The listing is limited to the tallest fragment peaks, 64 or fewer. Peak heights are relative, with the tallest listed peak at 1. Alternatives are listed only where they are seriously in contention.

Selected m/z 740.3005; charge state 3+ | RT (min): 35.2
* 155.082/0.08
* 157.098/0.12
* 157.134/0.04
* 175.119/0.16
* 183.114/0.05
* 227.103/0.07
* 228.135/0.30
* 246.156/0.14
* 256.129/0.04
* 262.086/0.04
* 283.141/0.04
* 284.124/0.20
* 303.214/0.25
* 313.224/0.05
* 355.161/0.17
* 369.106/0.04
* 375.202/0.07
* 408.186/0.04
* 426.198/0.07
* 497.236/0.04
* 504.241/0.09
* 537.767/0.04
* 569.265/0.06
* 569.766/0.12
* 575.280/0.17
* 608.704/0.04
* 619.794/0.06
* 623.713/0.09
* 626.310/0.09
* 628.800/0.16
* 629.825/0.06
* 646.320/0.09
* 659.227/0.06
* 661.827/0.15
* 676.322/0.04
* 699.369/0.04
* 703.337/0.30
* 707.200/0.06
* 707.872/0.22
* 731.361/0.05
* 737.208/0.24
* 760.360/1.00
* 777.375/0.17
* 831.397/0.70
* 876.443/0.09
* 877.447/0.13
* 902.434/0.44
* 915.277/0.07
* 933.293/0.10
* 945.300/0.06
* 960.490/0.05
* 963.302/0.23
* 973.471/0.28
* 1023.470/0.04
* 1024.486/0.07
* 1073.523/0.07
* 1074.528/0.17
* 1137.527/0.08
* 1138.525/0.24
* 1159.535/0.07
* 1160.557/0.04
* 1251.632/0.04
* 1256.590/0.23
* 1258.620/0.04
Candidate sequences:
1) GPGASGEQPEPGEAAAGGAAEEAR and an iron(III) ion in place of three protons (+52.911 Da), position not fixed by the fragments (prob. 0.90)
Protein: Golgi resident protein GCP60 (ACBD3, Q9H3P7)
What each peak is: {"175.12": "y(1)", "246.16": "y(2)", "375.20": "y(3)", "504.24": "y(4)", "575.28": "y(5)", "646.32": "y(6)", "703.34": "y(7)", "760.36": "y(8)", "831.40": "y(9)", "902.43": "y(10)", "973.47": "y(11)", "1159.54": "y(13)", "1256.59": "y(14)", "628.80": "y(14)++", "155.08": "b(2)", "283.14": "b(4)", "737.21": "b(8)", "963.30": "b(10)", "619.79": "y(14)-H2O++", "945.30": "b(10)-H2O", "227.10": "internal PE", "284.12": "internal EPG", "355.16": "internal QPE", "426.20": "internal PGEAA", "497.24": "internal PGEAAA"}

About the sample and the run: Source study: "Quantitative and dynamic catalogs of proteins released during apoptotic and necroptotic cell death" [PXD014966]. This sample is of Homo sapiens origin. Sample details: time: 7 h; method: label-free. Cleavage enzyme: trypsin. The spectra were recorded with HCD fragmentation.